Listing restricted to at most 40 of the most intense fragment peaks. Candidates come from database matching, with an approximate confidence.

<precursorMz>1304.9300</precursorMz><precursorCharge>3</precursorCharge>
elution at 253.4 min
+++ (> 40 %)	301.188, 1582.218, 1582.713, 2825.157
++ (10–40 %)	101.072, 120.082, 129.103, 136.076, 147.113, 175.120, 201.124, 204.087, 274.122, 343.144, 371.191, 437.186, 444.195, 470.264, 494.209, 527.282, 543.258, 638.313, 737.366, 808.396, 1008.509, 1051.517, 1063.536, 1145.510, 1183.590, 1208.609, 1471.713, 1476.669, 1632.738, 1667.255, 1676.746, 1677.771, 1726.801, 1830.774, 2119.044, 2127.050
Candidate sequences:
1. VTC[Carbamidomethyl]TVSTPDGAELDVDVVEN[Deamidated]HDGTFDIYYTAPEPGK (prob. 0.55)
2. none of these (prob. 0.45)
Observed mass: 3911.768 Da
Ion assignments:
120.082,immonium F
129.103,y_1-H2O
136.076,immonium Y
147.113,y_1
201.124,b_2
301.188,y_3
343.144,b_3-H2O
371.191,internal GAEL
444.195,b_4-H2O
527.282,y_5
543.258,b_5-H2O
1476.669,y_27(2+)
1582.713,y_29(2+)
1676.746,y_31(2+)

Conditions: The sample is from Homo sapiens. Sample details: material: cells; extract: HLA class I bound peptides (immunoprecipitation); fraction: SCX fraction 1. The experiment used HCD for fragmentation.